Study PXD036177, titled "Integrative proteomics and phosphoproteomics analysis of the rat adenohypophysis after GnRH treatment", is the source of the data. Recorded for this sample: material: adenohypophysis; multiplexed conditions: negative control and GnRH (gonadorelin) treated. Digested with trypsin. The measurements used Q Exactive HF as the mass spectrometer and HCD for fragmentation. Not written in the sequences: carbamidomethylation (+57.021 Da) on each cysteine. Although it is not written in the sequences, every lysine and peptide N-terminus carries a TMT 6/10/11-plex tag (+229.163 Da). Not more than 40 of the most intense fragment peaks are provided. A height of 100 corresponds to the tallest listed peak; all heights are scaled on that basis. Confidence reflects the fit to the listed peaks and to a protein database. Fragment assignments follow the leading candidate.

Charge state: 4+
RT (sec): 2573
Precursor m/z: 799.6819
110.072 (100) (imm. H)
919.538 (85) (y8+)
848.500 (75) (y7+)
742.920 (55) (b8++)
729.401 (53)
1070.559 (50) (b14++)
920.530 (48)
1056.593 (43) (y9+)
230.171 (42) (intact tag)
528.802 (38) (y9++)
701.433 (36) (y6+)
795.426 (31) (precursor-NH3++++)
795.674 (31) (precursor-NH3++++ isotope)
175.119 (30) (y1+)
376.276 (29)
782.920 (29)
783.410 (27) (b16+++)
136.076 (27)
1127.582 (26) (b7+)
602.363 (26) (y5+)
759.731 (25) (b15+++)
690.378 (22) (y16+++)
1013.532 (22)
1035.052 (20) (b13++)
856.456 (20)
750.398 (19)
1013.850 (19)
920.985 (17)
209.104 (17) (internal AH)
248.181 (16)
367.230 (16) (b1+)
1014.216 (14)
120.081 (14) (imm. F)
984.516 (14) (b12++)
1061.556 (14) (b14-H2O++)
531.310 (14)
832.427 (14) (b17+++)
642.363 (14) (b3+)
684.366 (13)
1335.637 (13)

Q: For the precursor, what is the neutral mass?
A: 3194.698 Da, found by subtracting 1.00728 from the m/z and multiplying the difference by 4.

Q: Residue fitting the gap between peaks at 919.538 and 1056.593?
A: The gap is 137.055, which matches histidine (H), residue mass 137.059.

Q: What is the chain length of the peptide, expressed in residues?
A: 23 amino acid residues.

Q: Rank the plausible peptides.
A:
* HFQLEQDKPEEQTAHAFVNVLTR (confidence 0.99)

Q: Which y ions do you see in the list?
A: y1, y5, y6, y7, y8, y9 and y16.

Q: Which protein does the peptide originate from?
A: Fatty acid synthase (Fasn, P12785), residues 1509 to 1531.